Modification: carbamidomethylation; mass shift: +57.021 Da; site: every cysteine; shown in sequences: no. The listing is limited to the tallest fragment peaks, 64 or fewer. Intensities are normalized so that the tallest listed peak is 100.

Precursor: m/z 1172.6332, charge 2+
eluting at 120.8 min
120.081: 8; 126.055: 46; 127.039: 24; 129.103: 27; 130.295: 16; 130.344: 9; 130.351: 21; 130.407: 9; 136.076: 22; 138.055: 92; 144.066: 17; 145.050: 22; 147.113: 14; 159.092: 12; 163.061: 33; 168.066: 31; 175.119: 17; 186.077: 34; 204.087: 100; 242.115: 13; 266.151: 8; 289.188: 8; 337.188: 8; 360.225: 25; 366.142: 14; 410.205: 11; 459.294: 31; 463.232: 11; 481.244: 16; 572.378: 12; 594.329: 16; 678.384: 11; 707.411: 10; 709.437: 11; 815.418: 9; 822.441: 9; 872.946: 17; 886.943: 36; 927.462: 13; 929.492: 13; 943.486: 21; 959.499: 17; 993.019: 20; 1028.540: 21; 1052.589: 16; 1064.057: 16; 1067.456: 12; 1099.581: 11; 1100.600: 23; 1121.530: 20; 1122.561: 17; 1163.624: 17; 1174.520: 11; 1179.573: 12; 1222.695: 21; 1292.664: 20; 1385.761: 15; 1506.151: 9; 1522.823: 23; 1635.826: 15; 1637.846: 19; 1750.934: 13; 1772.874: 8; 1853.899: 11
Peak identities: y1 at 147.113, y3 at 289.188, y4 at 360.225, y5 at 459.294, y6 at 572.378, y7 at 709.437, y10 at 1052.589, y12 at 1222.695, y13 at 1385.761, y14 at 1522.823, y15 at 1637.846, y16 at 1750.934, y21^2 at 1100.600, b3 at 242.115, b5 at 410.205, b6 at 481.244, b7 at 594.329, b8 at 707.411, b9 at 822.441, b10 at 959.499, b11 at 1122.561, b12 at 1179.573, b13 at 1292.664, b16 at 1635.826, b17 at 1772.874, b17^2 at 886.943, b18^2 at 943.486, b19^2 at 993.019, b20^2 at 1028.540, b21^2 at 1064.057, b22^2 at 1099.581, y1-H2O at 129.103, b6-H2O at 463.232, precursor-H2O^2 at 1163.624, int PPA at 266.151, int PPAA at 337.188, imm. Y at 136.076
First choice: SGPPAALLDHYGISQQHIVAAAK
Confidence in the match: firm
Modified residues: none
Calculated mass: 2343.2335 Da
Precursor mass error: +7.8 ppm
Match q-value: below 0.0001
Precursor neutral mass: 2343.252 Da
Stretches of unproven order: S1-G2, P4-A5, S14-Q16

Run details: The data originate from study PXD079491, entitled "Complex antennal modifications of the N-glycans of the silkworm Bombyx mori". The specimen is from Bombyx mori. Sample details: extract: HILIC glycopeptide enrichment, trypsin in-solution digest. Protease used: trypsin. The instrument was Q Exactive HF, and the fragmentation method was HCD.